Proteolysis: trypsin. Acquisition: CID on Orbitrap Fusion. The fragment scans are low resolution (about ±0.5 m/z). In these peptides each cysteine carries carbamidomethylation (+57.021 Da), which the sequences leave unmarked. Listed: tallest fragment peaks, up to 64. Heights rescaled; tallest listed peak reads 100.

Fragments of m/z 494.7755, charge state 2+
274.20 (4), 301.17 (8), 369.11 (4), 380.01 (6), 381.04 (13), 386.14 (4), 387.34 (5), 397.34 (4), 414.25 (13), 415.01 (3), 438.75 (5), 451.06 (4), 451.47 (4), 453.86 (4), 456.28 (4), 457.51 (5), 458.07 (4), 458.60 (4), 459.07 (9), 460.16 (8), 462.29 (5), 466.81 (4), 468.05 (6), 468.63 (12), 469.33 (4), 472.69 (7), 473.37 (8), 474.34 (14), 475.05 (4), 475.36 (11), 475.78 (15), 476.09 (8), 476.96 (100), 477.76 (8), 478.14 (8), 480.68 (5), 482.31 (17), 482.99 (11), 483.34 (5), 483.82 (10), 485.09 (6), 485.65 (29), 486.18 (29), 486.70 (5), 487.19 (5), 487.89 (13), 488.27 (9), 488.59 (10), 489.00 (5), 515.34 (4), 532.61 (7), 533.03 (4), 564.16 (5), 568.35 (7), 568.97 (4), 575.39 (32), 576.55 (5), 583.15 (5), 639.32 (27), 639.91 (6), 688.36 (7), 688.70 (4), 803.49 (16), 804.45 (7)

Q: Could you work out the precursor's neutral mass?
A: In daltons, 987.536, from (m/z − 1.00728) × 2.

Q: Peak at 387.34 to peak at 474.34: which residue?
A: Between the peaks lies a gap of 87.00, matching serine (S), for which the residue mass is 87.03.

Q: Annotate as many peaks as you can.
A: y2 +VR at 274.20; y3 +I at 387.34; y4 +S at 474.34; y5 +T at 575.39; y7 +DL at 803.49; b3 +AND at 301.17; b4 +L at 414.25; b5 +T at 515.34; y4-18 at 456.28; prec-18^2 at 485.65; y5 M+1 at 576.55; y7 M+1 at 804.45

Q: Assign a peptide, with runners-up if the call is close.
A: ANDLTSIVR - confident, 99%